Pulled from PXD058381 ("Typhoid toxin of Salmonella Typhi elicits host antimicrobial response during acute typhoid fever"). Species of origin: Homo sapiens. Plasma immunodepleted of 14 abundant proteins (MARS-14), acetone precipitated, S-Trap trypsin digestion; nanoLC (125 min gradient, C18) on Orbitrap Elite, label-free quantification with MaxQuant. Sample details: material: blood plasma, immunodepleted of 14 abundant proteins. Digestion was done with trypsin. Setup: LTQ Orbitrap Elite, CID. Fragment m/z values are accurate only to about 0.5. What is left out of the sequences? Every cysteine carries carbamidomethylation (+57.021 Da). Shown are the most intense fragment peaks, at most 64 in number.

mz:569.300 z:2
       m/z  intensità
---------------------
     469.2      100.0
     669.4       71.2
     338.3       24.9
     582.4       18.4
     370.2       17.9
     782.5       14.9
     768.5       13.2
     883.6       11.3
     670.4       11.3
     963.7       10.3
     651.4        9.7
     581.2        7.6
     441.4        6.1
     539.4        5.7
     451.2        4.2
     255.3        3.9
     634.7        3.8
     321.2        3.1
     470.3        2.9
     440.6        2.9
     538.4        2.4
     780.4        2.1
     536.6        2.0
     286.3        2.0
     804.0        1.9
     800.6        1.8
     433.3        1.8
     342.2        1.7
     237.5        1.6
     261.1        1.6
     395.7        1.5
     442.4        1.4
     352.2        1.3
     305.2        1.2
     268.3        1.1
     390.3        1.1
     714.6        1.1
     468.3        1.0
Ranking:
  [Formyl]-LIDVISMYR (confidence 0.90)
Modifications: formylation on the N-terminus; Monoisotopic mass: 1136.5900 Da; Matched intensity: 86%; Backbone bonds with an ion: 7 of 8; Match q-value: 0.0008; Protein: Apolipoprotein B-100 (APOB, P04114); Residues: 4262-4270; Organism: Homo sapiens; Precursor neutral mass: 1136.585 Da
Labelled peaks:
255.3: b2
321.2: y2-NH3
338.3: y2
370.2: b3
441.4: a4
469.2: y3
470.3: y3 iso1
538.4: y4-H2O
582.4: b5
651.4: b6-H2O
669.4: y5
670.4: y5 iso1
768.5: y6
782.5: b7-H2O
883.6: y7
963.7: b8